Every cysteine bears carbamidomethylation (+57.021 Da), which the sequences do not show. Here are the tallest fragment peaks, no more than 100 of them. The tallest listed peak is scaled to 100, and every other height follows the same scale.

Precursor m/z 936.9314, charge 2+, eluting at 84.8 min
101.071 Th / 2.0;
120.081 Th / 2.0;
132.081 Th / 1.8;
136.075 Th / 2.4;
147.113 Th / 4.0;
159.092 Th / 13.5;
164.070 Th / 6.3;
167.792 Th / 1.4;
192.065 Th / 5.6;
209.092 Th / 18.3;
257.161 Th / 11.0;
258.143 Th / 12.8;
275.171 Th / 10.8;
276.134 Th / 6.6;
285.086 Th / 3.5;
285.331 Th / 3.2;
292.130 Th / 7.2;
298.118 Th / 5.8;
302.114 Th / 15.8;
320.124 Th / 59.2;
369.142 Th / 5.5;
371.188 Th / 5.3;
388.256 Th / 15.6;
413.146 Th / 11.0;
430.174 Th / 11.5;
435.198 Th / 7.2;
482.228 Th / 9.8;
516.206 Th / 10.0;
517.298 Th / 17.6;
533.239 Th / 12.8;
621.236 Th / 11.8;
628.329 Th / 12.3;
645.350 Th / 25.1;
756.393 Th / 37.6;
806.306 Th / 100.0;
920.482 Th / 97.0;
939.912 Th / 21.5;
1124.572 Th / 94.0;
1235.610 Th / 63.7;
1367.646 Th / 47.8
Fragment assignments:
  806.306 b6
  920.482 y7
  1124.572 y9
  1235.610 y10-NH3
  320.124 b2
  1367.646 y11
  756.393 y6-NH3
  645.350 y5
  517.298 y4
  302.114 b2-H2O
  388.256 y3
  159.092 imm W
  533.239 internal FQQE
  258.143 y2-NH3
  628.329 y5-NH3
  621.236 b4
  430.174 internal QWD
  257.161 y2-H2O
  275.171 y2
  292.130 a2
  276.134 internal FQ
  164.070 a1
  192.065 b1
  147.113 y1
  136.075 imm Y
  120.081 imm F
  101.071 imm Q
Candidate sequences:
- [Formyl]-YQWDQGFFQQEIQK - 0.90
Mods: formylation on the N-terminus; Molecular formula: C87H117N21O26; From protein: Photosystem II CP47 reaction center protein (psbB, P37255); Protein positions: 273-286; Organism: Chlamydomonas reinhardtii; Observed mass: 1871.848 Da

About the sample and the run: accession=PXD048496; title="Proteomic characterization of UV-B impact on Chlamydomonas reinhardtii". Sample from Chlamydomonas reinhardtii. Proteolytic enzyme: trypsin. The measurements were made on Q Exactive HF.